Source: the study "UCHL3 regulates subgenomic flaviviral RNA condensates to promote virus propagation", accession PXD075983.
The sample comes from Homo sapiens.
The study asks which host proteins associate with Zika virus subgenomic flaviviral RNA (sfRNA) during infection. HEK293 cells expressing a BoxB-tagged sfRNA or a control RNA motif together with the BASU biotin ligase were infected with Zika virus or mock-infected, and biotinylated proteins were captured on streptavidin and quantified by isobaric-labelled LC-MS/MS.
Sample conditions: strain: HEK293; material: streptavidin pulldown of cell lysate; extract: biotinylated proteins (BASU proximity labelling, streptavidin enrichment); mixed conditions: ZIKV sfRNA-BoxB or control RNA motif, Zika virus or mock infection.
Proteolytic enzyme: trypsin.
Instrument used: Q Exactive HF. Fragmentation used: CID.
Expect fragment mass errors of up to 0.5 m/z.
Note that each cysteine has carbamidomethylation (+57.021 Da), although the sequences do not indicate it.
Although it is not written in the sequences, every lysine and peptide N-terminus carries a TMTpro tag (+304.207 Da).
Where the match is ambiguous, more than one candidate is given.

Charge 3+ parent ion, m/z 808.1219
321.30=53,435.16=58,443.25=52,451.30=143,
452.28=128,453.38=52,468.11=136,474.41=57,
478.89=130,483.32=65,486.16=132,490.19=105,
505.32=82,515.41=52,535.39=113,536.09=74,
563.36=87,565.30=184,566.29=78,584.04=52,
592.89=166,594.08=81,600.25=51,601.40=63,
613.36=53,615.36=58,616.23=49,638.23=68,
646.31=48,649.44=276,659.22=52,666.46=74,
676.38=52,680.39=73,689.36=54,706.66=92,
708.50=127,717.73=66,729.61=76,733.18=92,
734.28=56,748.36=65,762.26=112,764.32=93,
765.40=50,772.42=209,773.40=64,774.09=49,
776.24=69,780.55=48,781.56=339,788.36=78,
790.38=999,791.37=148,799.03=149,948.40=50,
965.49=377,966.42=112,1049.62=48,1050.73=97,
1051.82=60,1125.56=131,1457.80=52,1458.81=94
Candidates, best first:
#1 SIPGILALDLCPSDTNK [confident]
PTMs: only the fixed ones | Precursor mass error: +0.2 ppm | Backbone bonds with an ion: 11 of 16 | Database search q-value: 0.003 | Protein: Pre-mRNA-processing factor 19 (PRPF19, Q9UMS4) | Position in protein: 220-236 | Species: Homo sapiens | Specificity: one end was not made by the enzyme
What each peak is:
451.30  y1
478.89  b7^2
483.32  y6^2
505.32  b2
535.39  b8^2
563.36  y7^2
565.30  y2
566.29  y2 iso1
592.89  b9^2
649.44  b10^2 or y3-17
666.46  y3
729.61  b11^2
764.32  y4-17
765.40  y4-17 iso1
772.42  b5
773.40  b5 iso1
781.56  y4
948.40  y6-17
965.49  y6
966.42  y6 iso1
1125.56  y7
1457.80  b11